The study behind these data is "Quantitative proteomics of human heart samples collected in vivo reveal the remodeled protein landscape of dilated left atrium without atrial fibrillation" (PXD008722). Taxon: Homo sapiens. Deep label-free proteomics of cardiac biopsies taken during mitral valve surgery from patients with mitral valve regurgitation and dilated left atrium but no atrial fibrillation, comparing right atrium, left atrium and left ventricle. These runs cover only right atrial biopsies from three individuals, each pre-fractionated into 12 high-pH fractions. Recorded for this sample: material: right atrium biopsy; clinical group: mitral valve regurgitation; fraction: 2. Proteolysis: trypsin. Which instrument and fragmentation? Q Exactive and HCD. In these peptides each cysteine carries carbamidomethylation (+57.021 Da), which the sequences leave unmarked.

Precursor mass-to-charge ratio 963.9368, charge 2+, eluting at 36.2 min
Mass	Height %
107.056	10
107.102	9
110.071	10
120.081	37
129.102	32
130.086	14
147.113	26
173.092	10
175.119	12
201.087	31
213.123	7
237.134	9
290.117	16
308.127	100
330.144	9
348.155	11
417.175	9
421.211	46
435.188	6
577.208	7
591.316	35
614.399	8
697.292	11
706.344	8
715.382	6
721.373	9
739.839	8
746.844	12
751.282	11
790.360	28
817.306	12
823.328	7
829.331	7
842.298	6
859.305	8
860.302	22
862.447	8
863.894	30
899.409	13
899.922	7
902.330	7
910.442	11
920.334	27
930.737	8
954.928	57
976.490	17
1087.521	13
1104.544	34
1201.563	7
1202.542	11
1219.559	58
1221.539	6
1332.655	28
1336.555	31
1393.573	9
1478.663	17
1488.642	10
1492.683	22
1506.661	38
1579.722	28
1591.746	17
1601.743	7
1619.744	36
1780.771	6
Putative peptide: unidentified
Measured neutral mass: 1925.859 Da